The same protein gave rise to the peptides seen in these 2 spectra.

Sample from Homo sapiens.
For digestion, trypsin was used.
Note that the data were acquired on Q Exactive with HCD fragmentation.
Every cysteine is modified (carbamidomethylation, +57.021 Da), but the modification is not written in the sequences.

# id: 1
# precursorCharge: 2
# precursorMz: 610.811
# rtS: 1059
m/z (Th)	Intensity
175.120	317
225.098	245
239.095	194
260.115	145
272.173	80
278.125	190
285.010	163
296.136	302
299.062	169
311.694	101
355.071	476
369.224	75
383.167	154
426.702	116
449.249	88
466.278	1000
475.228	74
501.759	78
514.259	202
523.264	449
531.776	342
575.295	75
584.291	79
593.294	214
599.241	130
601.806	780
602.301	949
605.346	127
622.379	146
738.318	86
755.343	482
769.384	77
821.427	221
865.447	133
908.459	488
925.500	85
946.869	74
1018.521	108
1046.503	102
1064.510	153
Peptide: ASHSSERPPPR (0.99)
Explained peaks: 175.120 y1 | 225.098 int(SH) | 272.173 y2 | 278.125 b3-H2O | 296.136 b3 | 311.694 y5^2 | 369.224 y3 | 383.167 b4 | 426.702 b8^2 | 449.249 y4-NH3 | 466.278 y4 | 475.228 b9^2 | 523.264 y9-NH3^2 | 531.776 y9^2 | 575.295 y10^2 | 599.241 b6 | 601.806 precursor-H2O^2 | 602.301 precursor-NH3^2 | 622.379 y5 | 738.318 b7-NH3 | 755.343 b7 | 821.427 y7-NH3 | 908.459 y8-NH3 | 1046.503 b10

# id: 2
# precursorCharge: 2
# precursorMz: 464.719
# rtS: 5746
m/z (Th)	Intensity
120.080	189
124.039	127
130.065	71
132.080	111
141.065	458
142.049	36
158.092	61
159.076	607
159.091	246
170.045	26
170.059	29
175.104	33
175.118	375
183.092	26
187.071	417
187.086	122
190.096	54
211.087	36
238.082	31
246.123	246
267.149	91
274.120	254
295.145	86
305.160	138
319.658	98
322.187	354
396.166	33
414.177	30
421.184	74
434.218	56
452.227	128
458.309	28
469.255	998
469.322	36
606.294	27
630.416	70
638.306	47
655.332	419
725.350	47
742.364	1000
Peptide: GESWFFR (0.99)
Explained peaks: 120.080 F immonium | 158.092 y1-NH3 | 159.076 a2 | 159.091 W immonium | 175.118 y1 | 187.071 b2 | 246.123 int(SW-CO) | 267.149 int(FF-CO) | 274.120 int(SW) | 295.145 int(FF) | 305.160 y2-NH3 | 319.658 y4-NH3^2 | 322.187 y2 | 421.184 int(SWF) | 452.227 y3-NH3 | 469.255 y3 | 638.306 y4-NH3 | 655.332 y4 | 742.364 y5

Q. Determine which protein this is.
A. Protein transport protein Sec16A (SEC16A, O15027).